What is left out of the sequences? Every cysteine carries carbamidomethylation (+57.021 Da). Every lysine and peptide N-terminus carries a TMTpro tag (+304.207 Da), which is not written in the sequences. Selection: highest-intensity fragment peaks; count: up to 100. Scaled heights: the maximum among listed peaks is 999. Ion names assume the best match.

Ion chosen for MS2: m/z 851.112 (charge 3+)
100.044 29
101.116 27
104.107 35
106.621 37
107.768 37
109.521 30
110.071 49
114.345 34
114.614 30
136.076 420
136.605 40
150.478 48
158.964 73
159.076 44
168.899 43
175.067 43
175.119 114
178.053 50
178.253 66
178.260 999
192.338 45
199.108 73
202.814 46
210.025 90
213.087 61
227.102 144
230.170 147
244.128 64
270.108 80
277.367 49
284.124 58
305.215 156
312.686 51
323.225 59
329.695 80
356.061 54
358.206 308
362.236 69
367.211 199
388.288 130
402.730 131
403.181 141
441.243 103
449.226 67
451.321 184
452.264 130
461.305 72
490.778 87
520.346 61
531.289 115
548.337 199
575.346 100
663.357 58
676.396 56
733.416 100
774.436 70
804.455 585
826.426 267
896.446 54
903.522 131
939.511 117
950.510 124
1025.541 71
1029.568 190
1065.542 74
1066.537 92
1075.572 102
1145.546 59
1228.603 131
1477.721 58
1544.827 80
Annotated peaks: 403.181 y4+, 950.510 y6+ +KD, 1065.542 y7+ +D, 1228.603 y8+ +Y, 362.236 b1+ +G, 461.305 b2+ +V, 575.346 b3+ +N, 676.396 b4+ +T, 733.416 b5+ +G, 804.455 b6+ +A, 903.522 b7+ +V, 159.076 y2-H2O+, 1029.568 b9-H2O+, 244.128 VGS internal, 284.124 PEG internal, 774.436 KDPE internal, 826.426 YDKD internal, 136.076 Imm-Y, 305.215 cleaved tag, 1066.537 y7+ 13C
Potential peptides: {"GVNTGAVGSYIYDKDPEGT": 0.99}
Mods: only the fixed ones
Theoretical neutral mass: 2550.3099 Da
Bond coverage: 11 of 18
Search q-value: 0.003
From protein: Cysteine-rich protein 2 (Crip2, Q9DCT8)
Protein positions: 187-205
Protein's organism: Mus musculus
Precursor neutral mass: 2550.314 Da
Order not fixed by the main ion series: G8-I11, K14-D15, P16-T19

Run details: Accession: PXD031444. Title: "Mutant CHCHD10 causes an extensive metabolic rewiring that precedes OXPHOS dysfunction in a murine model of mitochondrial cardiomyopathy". In terms of species, the sample is from Mus musculus. Conditions of this sample: material: heart. The peptides result from digestion with trypsin. These are HCD spectra acquired on Orbitrap Fusion Lumos.